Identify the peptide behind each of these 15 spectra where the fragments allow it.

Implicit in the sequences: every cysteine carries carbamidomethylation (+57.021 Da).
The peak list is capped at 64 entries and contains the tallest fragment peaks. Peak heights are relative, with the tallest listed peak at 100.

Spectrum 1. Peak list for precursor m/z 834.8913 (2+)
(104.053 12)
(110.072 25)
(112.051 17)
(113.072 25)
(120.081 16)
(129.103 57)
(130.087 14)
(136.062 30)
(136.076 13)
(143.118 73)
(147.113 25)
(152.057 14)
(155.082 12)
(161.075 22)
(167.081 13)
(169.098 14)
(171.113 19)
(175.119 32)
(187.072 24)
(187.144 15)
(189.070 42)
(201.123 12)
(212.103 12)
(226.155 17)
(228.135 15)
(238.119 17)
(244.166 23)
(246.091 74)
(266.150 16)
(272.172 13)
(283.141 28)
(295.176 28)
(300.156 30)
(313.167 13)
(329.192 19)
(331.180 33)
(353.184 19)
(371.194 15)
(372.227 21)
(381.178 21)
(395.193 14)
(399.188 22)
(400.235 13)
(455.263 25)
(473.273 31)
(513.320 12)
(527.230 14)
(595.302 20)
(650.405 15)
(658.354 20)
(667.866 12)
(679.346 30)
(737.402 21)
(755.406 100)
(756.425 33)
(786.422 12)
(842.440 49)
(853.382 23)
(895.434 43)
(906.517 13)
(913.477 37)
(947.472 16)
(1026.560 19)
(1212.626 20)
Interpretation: GMGIGELASPGQTGS(ph)VK [likely, 70%]; else GMGIGELASPGQT(ph)GSVK [unlikely, 20%]
Neutral mass: 1667.768 Da
Peak annotations (top candidate): 104.053 is imm(M), 129.103 is y1-H2O, 130.087 is y1-NH3, 147.113 is y1, 161.075 is a2, 189.070 is b2, 228.135 is int(GIG), 246.091 is b3, 283.141 is int(PGQ), 300.156 is int(IGE), 371.194 is int(GELA), 372.227 is y4-H3PO4, 473.273 is y5-H3PO4, 527.230 is b6-H2O, 658.354 is y7-H3PO4, 755.406 is y8-H3PO4, 842.440 is y9-H3PO4, 853.382 is y8, 895.434 is b10-H2O, 913.477 is y10-H3PO4, 1026.560 is y11-H3PO4, 1212.626 is y13-H3PO4

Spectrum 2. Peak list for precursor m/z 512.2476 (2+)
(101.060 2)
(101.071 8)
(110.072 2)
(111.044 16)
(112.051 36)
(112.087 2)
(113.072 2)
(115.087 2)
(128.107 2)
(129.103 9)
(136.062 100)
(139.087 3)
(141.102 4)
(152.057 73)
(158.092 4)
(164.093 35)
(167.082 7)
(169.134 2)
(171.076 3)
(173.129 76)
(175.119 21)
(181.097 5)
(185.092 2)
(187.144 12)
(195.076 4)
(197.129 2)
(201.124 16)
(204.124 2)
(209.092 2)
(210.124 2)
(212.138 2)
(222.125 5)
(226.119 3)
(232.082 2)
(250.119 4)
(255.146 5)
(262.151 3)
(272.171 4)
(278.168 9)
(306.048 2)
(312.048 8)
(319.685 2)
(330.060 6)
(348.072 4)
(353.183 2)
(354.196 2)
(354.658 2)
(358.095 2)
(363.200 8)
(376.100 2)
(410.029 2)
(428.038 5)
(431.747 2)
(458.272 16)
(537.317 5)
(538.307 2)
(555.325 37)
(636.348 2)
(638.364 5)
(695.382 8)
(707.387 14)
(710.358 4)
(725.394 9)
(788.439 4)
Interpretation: TVST(ph)PPVSR [probable, 95%]
Chemical formula: C40H71N12O17P
Explained intensity: 33%
Cleavages seen: 5 of 8
Neutral mass: 1022.481 Da
Peak annotations: 112.087 is imm(R-NH3), 158.092 is y1-NH3, 173.129 is a2, 175.119 is y1, 201.124 is b2, 262.151 is y2, 278.168 is y5(2+), 319.685 is y6-H3PO4(2+), 363.200 is y7-H3PO4(2+), 458.272 is y4, 537.317 is y5-H2O, 555.325 is y5, 638.364 is y6-H3PO4, 725.394 is y7-H3PO4

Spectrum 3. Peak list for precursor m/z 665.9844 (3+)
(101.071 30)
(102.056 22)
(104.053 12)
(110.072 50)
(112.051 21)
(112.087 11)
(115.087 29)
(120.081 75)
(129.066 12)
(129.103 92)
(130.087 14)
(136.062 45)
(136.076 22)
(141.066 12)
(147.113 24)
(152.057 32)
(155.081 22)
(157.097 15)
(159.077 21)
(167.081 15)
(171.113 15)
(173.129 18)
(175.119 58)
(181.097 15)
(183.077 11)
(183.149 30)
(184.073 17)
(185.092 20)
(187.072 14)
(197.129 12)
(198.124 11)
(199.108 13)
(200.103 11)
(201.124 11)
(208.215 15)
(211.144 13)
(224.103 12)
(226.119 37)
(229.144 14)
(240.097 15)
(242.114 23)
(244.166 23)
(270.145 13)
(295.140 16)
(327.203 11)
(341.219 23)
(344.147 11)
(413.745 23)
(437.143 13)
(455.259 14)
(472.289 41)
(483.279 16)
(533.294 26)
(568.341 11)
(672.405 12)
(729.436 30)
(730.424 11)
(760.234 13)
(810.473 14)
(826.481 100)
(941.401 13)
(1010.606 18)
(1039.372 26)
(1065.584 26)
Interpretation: S(ph)RTETEDASLPGSLPSLR [possible, 50%]; else SRTET(ph)EDASLPGSLPSLR [unlikely, 20%]; else SRT(ph)ETEDASLPGSLPSLR [unlikely, 15%]; else something else [unlikely, 15%]
Neutral mass: 1994.931 Da
Peak annotations (top candidate): 102.056 is imm(E), 112.087 is imm(R-NH3), 175.119 is y1, 224.103 is int(PGS-H2O), 242.114 is int(PGS), 413.745 is y8(2+), 455.259 is y4-NH3, 472.289 is y4, 568.341 is y5-NH3, 672.405 is y6, 729.436 is y7, 826.481 is y8, 1039.372 is b9-H2O

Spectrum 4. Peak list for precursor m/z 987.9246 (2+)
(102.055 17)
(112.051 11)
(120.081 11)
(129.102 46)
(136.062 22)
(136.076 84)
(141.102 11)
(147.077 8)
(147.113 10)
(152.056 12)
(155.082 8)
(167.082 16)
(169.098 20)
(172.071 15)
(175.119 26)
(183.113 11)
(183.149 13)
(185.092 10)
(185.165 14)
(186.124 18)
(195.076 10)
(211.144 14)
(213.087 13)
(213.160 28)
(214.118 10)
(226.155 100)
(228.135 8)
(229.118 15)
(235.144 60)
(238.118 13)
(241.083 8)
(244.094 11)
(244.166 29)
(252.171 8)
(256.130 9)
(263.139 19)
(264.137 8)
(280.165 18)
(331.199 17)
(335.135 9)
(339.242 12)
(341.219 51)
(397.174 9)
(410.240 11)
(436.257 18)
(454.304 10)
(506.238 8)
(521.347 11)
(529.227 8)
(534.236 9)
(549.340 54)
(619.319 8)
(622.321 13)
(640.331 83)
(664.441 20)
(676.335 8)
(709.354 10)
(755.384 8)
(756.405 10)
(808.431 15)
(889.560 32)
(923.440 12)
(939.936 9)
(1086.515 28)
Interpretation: YVGDENIYDVS(ph)PPDSPK [confident, 99%]
Chemical formula: C84H124N19O34P
Explained intensity: 43%
Cleavages seen: 5 of 16
Neutral mass: 1973.835 Da
Peak annotations: 102.055 is imm(E), 129.102 is y1-H2O, 136.076 is imm(Y), 147.113 is y1, 226.155 is y2-H2O, 235.144 is a2, 244.166 is y2, 263.139 is b2, 331.199 is y3, 397.174 is int(PPDS), 622.321 is y6-H2O, 640.331 is y6, 709.354 is y7-H3PO4, 923.440 is y9-H3PO4, 1086.515 is y10-H3PO4

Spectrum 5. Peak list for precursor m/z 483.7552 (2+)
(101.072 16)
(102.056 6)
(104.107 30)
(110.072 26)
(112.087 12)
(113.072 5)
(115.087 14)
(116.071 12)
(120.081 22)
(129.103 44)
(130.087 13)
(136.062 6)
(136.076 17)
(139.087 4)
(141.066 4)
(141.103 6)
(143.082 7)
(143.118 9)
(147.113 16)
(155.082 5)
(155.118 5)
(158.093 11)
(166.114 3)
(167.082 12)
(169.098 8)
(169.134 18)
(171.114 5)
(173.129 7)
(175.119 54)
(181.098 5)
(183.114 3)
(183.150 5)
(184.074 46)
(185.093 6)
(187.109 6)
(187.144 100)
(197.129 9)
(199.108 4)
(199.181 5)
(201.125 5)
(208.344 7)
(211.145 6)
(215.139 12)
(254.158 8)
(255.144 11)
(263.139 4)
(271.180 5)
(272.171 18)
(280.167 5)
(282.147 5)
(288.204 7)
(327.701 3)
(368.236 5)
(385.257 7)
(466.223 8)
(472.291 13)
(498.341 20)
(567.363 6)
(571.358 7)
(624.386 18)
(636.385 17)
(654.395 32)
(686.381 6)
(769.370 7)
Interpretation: TLSS(ph)PLLR [probable, 90%]; else TLS(ph)SPLLR [unlikely, 5%]
Chemical formula: C39H72N11O15P
Explained intensity: 33%
Cleavages seen: 4 of 7
Neutral mass: 965.496 Da
Peak annotations (top candidate): 112.087 is imm(R-NH3), 158.093 is y1-NH3, 175.119 is y1, 187.144 is a2, 197.129 is b2-H2O, 215.139 is b2, 271.180 is y2-NH3, 288.204 is y2, 327.701 is y6-H3PO4(2+), 498.341 is y4, 567.363 is y5-H3PO4, 654.395 is y6-H3PO4

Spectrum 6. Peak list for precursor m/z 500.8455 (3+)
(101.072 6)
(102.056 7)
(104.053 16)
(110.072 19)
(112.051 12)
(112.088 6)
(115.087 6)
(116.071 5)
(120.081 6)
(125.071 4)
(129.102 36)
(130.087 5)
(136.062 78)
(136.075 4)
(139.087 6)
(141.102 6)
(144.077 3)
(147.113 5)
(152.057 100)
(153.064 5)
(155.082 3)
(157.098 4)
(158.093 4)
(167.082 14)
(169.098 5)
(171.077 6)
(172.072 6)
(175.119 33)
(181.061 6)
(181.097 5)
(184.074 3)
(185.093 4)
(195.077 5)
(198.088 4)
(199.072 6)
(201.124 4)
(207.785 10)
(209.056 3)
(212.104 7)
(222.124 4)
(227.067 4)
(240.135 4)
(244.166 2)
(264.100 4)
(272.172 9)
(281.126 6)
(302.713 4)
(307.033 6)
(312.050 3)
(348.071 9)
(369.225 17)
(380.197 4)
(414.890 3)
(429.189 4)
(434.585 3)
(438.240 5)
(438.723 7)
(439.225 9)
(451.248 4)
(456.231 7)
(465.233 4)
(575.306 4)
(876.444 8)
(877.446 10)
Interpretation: EDMST(ph)PSHS(ph)PPR [possible, 60%]; else EDMS(ph)TPSHS(ph)PPR [unlikely, 30%]; else EDMST(ph)PS(ph)HSPPR [unlikely, 5%]
Neutral mass: 1499.515 Da
Peak annotations (top candidate): 102.056 is a1, 104.053 is imm(M), 110.072 is imm(H), 112.088 is imm(R-NH3), 158.093 is y1-NH3, 175.119 is y1, 227.067 is b2-H2O, 272.172 is y2, 369.225 is y3, 380.197 is y7-H3PO4(2+), 429.189 is y7(2+), 438.240 is y4-H3PO4, 575.306 is y5-H3PO4

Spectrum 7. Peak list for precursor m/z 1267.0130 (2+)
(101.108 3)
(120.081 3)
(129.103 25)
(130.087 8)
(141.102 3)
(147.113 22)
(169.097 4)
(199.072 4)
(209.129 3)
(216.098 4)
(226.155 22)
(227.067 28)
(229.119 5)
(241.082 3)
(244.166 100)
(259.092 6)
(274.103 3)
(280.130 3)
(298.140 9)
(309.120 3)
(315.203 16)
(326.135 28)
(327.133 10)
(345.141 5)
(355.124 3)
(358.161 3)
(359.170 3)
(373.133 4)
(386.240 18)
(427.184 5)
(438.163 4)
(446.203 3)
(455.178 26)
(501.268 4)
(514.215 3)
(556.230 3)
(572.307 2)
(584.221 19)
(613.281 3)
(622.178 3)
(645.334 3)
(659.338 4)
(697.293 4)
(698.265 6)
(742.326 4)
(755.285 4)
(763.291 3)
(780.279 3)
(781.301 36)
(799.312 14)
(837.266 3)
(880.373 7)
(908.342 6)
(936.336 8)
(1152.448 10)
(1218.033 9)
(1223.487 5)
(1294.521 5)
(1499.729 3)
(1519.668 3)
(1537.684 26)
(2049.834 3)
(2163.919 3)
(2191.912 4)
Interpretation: S(ph)DVEENT(ph)VPASEEVEVSADAAPK [probable, 85%]; else something else [unlikely, 15%]
Chemical formula: C98H159N25O49P2
Explained intensity: 47%
Cleavages seen: 8 of 22
Neutral mass: 2532.011 Da
Peak annotations: 101.108 is imm(K), 129.103 is y1-H2O, 130.087 is y1-NH3, 147.113 is y1, 226.155 is y2-H2O, 244.166 is y2, 274.103 is int(SAD), 315.203 is y3, 345.141 is int(SADA), 355.124 is int(EEN-H2O), 358.161 is int(VEE), 373.133 is int(EEN), 386.240 is y4, 501.268 is y5, 514.215 is int(PASEE), 572.307 is y6, 613.281 is int(PASEEV), 622.178 is b5-H2O, 659.338 is y7, 837.266 is b7-H3PO4, 936.336 is b8-H3PO4, 1218.033 is prec-H3PO4(2+), 1499.729 is y15, 2049.834 is b19-H3PO4, 2191.912 is b21-H3PO4

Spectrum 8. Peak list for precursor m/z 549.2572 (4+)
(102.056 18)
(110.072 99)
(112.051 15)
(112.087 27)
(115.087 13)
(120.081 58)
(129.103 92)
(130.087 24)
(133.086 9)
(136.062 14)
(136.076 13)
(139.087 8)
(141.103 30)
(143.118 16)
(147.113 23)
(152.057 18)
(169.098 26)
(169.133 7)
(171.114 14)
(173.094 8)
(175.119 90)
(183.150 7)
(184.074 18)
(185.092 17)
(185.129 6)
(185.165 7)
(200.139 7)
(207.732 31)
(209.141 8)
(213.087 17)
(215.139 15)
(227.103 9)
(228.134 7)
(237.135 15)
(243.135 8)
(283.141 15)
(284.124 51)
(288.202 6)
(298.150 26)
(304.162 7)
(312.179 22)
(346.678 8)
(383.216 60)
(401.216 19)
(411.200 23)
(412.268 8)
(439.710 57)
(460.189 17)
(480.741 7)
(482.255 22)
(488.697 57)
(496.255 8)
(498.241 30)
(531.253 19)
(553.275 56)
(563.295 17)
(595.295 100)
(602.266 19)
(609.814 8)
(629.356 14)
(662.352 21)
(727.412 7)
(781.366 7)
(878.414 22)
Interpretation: RVS(ph)THEEGINLPADPDAHR [possible, 55%]; else RVST(ph)HEEGINLPADPDAHR [possible, 45%]
Neutral mass: 2193.000 Da
Peak annotations (top candidate): 102.056 is imm(E), 110.072 is imm(H), 112.087 is imm(R-NH3), 120.081 is b2-NH3(2+), 141.103 is int(PA-CO), 143.118 is int(GI-CO), 169.098 is int(PA), 171.114 is int(GI), 175.119 is y1, 185.092 is int(DP-CO), 200.139 is int(IN-CO), 213.087 is int(DP), 228.134 is int(IN), 284.124 is int(PAD), 298.150 is y5(2+), 312.179 is y2, 346.678 is b6-H3PO4(2+), 383.216 is y3, 411.200 is b7-H3PO4(2+), 439.710 is y8(2+), 460.189 is b7(2+), 488.697 is b8(2+), 496.255 is y9(2+), 498.241 is y4, 553.275 is y10(2+), 595.295 is y5, 602.266 is b10(2+), 609.814 is y11(2+), 781.366 is y7, 878.414 is y8

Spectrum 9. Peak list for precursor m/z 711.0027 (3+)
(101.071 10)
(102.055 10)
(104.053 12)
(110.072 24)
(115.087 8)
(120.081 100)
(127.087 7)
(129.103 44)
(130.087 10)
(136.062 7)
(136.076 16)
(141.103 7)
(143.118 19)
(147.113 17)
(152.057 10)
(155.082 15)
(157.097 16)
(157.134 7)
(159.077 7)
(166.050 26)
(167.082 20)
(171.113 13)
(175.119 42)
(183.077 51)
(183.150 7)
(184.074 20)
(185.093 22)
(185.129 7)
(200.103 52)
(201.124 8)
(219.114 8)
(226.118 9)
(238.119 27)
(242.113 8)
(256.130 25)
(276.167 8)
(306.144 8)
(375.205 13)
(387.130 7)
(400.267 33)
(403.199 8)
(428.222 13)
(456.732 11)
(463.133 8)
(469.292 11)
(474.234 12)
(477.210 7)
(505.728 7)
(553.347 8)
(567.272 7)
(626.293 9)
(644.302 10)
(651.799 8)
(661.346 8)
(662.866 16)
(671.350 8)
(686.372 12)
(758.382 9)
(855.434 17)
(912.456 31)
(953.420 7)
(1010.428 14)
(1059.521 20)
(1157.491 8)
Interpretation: AQPSAFASTLFGPSSDS(ph)PKR [probable, 90%]
Chemical formula: C90H140N25O33P
Explained intensity: 63%
Cleavages seen: 7 of 19
Neutral mass: 2129.986 Da
Peak annotations: 101.071 is imm(Q), 120.081 is imm(F), 127.087 is int(GP-CO), 155.082 is int(GP), 157.097 is int(PS-CO), 159.077 is int(SA), 167.082 is int(PS-H2O), 175.119 is y1, 183.077 is b2-NH3, 185.093 is int(PS), 200.103 is b2, 219.114 is int(AF), 226.118 is int(QP), 238.119 is int(PSA-H2O), 242.113 is int(GPS), 256.130 is int(PSA), 306.144 is int(SAF), 400.267 is y3, 403.199 is int(PSAF), 428.222 is y8-H3PO4(2+), 456.732 is y9-H3PO4(2+), 469.292 is y4-H3PO4, 474.234 is int(PSAFA), 477.210 is y8(2+), 505.728 is y9(2+), 567.272 is y4, 671.350 is y6-H3PO4, 758.382 is y7-H3PO4, 855.434 is y8-H3PO4, 912.456 is y9-H3PO4, 953.420 is y8, 1010.428 is y9, 1059.521 is y10-H3PO4, 1157.491 is y10

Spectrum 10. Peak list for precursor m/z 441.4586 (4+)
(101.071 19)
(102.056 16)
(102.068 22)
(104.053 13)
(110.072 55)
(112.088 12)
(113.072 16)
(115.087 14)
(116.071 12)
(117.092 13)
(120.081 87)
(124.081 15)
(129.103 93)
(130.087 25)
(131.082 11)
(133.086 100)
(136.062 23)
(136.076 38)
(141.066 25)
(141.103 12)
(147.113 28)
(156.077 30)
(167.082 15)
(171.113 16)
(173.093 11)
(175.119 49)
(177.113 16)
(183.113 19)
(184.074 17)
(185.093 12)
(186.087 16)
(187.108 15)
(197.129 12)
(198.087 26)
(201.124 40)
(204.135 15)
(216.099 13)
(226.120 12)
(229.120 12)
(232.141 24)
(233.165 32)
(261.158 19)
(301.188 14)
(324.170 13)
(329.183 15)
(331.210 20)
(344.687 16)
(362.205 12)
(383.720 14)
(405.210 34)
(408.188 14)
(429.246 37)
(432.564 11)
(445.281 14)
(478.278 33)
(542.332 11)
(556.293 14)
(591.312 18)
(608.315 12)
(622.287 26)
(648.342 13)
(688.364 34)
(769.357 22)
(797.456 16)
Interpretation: TGGAT(ph)PSHASKPSVGGSGK [likely, 65%]; else T(ph)GGATPSHASKPSVGGSGK [unlikely, 20%]; else something else [unlikely, 15%]
Neutral mass: 1761.805 Da
Peak annotations (top candidate): 110.072 is imm(H), 129.103 is y1-H2O, 130.087 is y1-NH3, 131.082 is a2, 141.066 is b2-H2O, 147.113 is y1, 186.087 is int(GGA), 187.108 is y2-NH3, 198.087 is b3-H2O, 204.135 is y2, 216.099 is b3, 344.687 is y8(2+), 405.210 is y5, 432.564 is y14(3+), 556.293 is y12(2+), 591.312 is y7, 608.315 is int(PSHASK), 648.342 is y14(2+), 688.364 is y8

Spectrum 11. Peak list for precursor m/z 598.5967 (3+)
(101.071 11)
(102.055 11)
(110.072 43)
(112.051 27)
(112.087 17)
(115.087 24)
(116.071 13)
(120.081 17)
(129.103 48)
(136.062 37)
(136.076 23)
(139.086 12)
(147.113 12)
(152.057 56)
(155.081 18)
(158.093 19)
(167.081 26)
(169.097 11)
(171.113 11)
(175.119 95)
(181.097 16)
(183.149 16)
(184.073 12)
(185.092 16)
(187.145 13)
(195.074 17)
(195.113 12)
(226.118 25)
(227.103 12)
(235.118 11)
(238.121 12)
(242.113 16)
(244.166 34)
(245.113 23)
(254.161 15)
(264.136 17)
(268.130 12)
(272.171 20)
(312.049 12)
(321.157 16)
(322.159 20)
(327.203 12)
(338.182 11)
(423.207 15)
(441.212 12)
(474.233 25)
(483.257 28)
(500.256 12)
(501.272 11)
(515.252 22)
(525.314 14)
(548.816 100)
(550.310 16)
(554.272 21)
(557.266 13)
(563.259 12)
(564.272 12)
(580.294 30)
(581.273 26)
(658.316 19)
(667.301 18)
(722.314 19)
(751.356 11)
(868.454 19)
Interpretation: NKES(ph)PEPPLTM(ox)SPDR [probable, 90%]
Chemical formula: C71H117N20O30PS
Explained intensity: 25%
Cleavages seen: 4 of 14
Neutral mass: 1792.768 Da
Peak annotations: 102.055 is imm(E), 112.087 is imm(R-NH3), 158.093 is y1-NH3, 175.119 is y1, 226.118 is b2-NH3, 441.212 is b4-H3PO4, 474.233 is y4, 483.257 is y9-CH4SO(2+), 515.252 is y9(2+), 557.266 is y5-CH4SO, 658.316 is y6-CH4SO, 667.301 is b6-H3PO4, 722.314 is y6, 868.454 is y8-CH4SO

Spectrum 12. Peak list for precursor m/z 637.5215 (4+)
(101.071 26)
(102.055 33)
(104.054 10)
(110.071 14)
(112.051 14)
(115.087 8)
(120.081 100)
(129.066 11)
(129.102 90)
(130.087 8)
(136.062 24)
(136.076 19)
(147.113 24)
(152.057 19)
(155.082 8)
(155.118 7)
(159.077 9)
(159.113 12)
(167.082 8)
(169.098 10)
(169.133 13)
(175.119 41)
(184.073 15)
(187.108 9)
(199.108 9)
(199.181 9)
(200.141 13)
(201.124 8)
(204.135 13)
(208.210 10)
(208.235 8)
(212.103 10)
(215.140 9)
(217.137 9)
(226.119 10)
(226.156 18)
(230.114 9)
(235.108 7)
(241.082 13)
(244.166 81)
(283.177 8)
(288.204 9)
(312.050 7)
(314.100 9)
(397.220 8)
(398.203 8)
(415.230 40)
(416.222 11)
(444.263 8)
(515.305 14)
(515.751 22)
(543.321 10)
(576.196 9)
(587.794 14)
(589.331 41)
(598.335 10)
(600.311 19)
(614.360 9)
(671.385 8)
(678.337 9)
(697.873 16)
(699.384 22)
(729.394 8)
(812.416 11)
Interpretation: KLMAATQEES(ph)DEEM(ox)EDAKPNGK [possible, 50%]; else KLMAAT(ph)QEESDEEM(ox)EDAKPNGK [possible, 40%]
Neutral mass: 2546.057 Da
Peak annotations (top candidate): 101.071 is imm(Q), 102.055 is imm(E), 104.054 is imm(M), 129.102 is y1-H2O, 130.087 is y1-NH3, 147.113 is y1, 187.108 is y2-NH3, 204.135 is y2, 397.220 is y4-H2O, 398.203 is y4-NH3, 415.230 is y4, 444.263 is b4, 515.305 is b5, 543.321 is y5, 598.335 is b6-H2O, 614.360 is y6, 729.394 is y7

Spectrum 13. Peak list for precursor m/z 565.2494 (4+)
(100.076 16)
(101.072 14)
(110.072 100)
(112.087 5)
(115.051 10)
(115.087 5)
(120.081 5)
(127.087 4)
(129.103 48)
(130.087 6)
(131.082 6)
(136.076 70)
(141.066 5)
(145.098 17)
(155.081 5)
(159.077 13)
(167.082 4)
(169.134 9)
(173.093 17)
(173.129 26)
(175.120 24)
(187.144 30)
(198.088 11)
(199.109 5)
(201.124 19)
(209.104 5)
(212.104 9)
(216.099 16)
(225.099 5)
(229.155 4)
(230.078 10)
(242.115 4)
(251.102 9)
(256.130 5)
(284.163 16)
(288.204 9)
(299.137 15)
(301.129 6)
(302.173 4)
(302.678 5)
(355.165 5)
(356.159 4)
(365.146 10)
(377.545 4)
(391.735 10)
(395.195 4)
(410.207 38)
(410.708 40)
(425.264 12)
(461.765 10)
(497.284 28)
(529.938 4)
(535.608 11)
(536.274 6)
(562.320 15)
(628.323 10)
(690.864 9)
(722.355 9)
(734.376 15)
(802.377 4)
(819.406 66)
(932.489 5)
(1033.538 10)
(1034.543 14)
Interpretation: GGDYYHSSYHAS(ph)APSLGRPR [probable, 85%]; else GGDYYHSSYHASAPS(ph)LGRPR [unlikely, 5%]
Chemical formula: C95H137N30O33P
Explained intensity: 36%
Cleavages seen: 5 of 19
Neutral mass: 2256.968 Da
Peak annotations (top candidate): 110.072 is imm(H), 112.087 is imm(R-NH3), 115.051 is b2, 136.076 is imm(Y), 175.120 is y1, 230.078 is b3, 256.130 is int(APS), 391.735 is y7(2+), 410.207 is y11(3+), 461.765 is y9-H3PO4(2+), 497.284 is y10-H3PO4(2+), 690.864 is y13-H3PO4(2+), 734.376 is y14-H3PO4(2+)

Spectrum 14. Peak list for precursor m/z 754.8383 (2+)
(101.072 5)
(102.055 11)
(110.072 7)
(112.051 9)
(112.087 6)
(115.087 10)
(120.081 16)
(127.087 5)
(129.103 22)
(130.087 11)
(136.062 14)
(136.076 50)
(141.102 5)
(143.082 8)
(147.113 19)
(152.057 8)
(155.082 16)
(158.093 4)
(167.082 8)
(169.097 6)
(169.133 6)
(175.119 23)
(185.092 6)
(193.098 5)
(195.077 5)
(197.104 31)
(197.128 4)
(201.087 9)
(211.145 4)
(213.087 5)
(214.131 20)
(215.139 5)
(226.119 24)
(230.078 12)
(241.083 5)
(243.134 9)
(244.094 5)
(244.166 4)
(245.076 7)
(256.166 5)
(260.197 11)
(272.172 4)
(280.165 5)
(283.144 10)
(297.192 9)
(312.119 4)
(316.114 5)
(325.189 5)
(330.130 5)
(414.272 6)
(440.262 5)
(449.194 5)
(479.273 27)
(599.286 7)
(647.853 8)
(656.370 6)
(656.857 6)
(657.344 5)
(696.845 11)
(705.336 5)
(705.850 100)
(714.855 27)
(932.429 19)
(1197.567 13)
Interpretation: GRPVS(ph)PGSLENCR [probable, 90%]
Chemical formula: C57H98N21O23PS
Explained intensity: 36%
Cleavages seen: 4 of 12
Neutral mass: 1507.662 Da
Peak annotations: 102.055 is imm(E), 112.087 is imm(R-NH3), 158.093 is y1-NH3, 175.119 is y1, 197.104 is b2-NH3, 214.131 is b2, 449.194 is y3, 479.273 is b5-H3PO4, 599.286 is y11-H3PO4(2+), 705.850 is prec-H3PO4(2+), 932.429 is y8, 1197.567 is y11-H3PO4

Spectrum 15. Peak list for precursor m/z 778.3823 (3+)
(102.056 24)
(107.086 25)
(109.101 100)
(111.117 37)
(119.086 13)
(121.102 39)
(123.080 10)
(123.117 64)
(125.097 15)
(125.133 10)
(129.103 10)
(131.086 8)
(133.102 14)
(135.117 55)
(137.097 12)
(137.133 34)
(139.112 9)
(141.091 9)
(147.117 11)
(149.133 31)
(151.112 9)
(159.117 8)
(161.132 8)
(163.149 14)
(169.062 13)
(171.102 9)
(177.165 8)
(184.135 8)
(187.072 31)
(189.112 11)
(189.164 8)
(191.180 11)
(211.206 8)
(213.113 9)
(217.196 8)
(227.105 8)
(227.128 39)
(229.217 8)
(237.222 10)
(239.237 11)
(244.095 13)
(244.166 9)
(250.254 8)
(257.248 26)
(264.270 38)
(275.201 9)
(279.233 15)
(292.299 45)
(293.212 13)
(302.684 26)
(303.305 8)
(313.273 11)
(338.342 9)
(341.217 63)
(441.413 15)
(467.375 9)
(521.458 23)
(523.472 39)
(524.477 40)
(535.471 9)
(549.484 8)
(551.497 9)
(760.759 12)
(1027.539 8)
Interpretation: (ac)-SGEPLTKVDSAVQGLEATS(ph)PPK [unlikely, 25%]; else (ac)-SGEPLTKVDS(ph)AVQGLEATSPPK [unlikely, 15%]; else (ac)-SGEPLTKVDSAVQGLEAT(ph)SPPK [unlikely, 10%]; else (ac)-SGEPLT(ph)KVDSAVQGLEATSPPK [unlikely, 5%]; else something else [possible, 45%]
Neutral mass: 2332.125 Da
Peak annotations (top candidate): 102.056 is a1, 129.103 is y1-H2O, 169.062 is b2-H2O, 187.072 is b2, 244.166 is y2, 341.217 is y3

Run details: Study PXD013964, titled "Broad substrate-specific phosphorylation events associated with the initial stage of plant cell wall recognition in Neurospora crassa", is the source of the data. The analysed material came from Neurospora crassa. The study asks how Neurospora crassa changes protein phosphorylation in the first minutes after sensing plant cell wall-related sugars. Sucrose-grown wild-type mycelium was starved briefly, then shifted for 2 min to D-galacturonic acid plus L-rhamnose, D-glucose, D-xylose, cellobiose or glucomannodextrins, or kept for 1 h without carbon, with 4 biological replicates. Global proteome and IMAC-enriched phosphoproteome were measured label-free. Enzyme used for proteolysis: trypsin. Acquisition was done on Q Exactive.